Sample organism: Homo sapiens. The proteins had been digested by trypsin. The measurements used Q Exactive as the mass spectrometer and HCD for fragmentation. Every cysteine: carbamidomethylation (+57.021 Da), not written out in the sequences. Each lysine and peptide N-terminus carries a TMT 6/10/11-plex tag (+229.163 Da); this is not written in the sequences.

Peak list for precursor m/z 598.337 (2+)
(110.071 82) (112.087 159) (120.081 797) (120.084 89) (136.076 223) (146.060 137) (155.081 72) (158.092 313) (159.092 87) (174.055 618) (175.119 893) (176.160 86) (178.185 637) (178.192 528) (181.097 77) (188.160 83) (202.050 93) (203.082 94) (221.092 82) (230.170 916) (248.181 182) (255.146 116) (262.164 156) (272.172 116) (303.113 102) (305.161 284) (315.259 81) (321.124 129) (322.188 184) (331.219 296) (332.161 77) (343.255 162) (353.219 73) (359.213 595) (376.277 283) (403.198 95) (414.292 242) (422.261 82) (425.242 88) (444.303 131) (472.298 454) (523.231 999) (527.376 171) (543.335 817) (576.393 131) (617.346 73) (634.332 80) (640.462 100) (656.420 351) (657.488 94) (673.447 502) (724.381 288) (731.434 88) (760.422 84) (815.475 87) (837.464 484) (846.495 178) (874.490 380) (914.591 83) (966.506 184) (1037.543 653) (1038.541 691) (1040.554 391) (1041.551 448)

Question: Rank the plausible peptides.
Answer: EIALW(diox)FR
Chance of being right: 90%

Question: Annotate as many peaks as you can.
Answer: Imm-R-NH3 = 112.09 | Imm-F = 120.08 | y1-NH3 = 158.09 | Imm-W = 159.09 | y1 = 175.12 | intact tag = 230.17 | y2-NH3 = 305.16 | y2 = 322.19 | a1 = 331.22 | internal LW(diox) = 332.16 | b1 = 359.21 | internal ALW(diox) = 403.20 | a2 = 444.30 | b2 = 472.30 | y3-NH3 = 523.23 | b3 = 543.34 | b4 = 656.42 | y5 = 724.38 | y6 = 837.46 | a5 = 846.50 | b5 = 874.49